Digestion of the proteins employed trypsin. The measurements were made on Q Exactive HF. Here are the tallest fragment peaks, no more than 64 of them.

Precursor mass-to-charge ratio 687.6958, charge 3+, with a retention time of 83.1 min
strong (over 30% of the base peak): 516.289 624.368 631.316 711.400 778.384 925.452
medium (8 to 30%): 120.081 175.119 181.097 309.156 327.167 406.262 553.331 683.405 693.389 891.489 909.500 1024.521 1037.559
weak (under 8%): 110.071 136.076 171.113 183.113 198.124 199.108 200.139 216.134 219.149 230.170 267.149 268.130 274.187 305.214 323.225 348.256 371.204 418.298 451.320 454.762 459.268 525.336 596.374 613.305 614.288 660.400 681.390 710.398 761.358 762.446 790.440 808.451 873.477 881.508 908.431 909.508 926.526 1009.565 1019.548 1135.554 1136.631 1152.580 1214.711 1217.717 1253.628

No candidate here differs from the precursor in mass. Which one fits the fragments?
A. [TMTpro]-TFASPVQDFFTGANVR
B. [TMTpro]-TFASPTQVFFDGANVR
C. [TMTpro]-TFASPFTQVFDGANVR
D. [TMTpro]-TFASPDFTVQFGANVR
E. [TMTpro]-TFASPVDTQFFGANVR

Option: B; peptide: [TMTpro]-TFASPTQVFFDGANVR.

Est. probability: 99%
Peak labels:
| m/z | ion |
|---|---|
| 120.081 | immonium F |
| 171.113 | internal PT-CO |
| 175.119 | y1 |
| 181.097 | internal PT-H2O |
| 199.108 | internal PT |
| 274.187 | y2 |
| 305.214 | whole tag |
| 309.156 | internal PTQ-H2O |
| 327.167 | internal PTQ |
| 371.204 | y3-NH3 |
| 406.262 | b1 |
| 459.268 | y4 |
| 516.289 | y5 |
| 525.336 | a2 |
| 553.331 | b2 |
| 596.374 | a3 |
| 613.305 | y6-H2O |
| 614.288 | y6-NH3 |
| 624.368 | b3 |
| 631.316 | y6 |
| 683.405 | a4 |
| 693.389 | b4-H2O |
| 711.400 | b4 |
| 761.358 | y7-NH3 |
| 778.384 | y7 |
| 790.440 | b5-H2O |
| 808.451 | b5 |
| 881.508 | a6 |
| 891.489 | b6-H2O |
| 908.431 | y8-NH3 |
| 909.500 | b6 |
| 925.452 | y8 |
| 1009.565 | a7 |
| 1019.548 | b7-H2O |
| 1024.521 | y9 |
| 1037.559 | b7 |
| 1135.554 | y10-NH3 |
| 1136.631 | b8 |
| 1152.580 | y10 |
| 1253.628 | y11 |